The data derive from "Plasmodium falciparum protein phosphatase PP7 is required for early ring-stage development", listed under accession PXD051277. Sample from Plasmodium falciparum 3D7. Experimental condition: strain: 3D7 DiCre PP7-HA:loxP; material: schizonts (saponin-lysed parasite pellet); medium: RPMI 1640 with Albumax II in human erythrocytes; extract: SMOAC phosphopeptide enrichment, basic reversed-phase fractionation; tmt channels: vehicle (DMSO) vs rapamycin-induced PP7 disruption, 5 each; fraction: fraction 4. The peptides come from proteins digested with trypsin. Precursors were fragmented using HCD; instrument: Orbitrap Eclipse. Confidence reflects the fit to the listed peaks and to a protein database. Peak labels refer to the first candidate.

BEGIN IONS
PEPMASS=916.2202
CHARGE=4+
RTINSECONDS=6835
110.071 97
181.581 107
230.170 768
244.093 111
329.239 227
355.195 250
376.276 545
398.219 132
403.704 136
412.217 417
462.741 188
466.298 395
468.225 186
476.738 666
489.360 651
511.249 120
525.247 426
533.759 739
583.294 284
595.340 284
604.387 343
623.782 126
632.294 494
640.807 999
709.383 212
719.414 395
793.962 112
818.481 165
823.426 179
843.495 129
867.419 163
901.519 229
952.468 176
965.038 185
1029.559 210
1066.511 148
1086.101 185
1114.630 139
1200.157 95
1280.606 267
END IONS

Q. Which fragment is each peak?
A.
y1 +K[+229.1629]	376.276
y2 +I	489.360
y3 +D	604.387
y4 +D	719.414
y5 +V	818.481
b1 +[+229.1629]-V	329.239
b2 +H	466.298
b3 +E	595.340
b4 +N	709.383
b4^2	355.195
b5 +N	823.426
b5^2	412.217
b6 +E	952.468
b6^2	476.738
b7 +N	1066.511
b7^2	533.759
b8^2 +V	583.294
b9 +D	1280.606
b9^2	640.807
y6-98	901.519
y8-98	1114.630
y10-98^2	793.962
y11-98^2	843.495
y13-98^2	965.038
y14-98^2	1029.559
y15-98^2	1086.101
y17-98^2	1200.157
b5-17^2	403.704
b6-17^2	468.225
b7-17^2	525.247
b9-17^2	632.294
int(EN)	244.093
immonium H	110.071
intact tag	230.170

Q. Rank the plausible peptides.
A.
* [+229.1629]-VHENNENVDILENEVK[+229.1629]DNVT[+79.9663]VDDIK[+229.1629]: 0.99

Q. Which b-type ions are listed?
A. b1, b2, b3, b4, b5, b6, b7, b8 and b9.

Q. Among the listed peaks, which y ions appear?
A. y1, y2, y3, y4 and y5.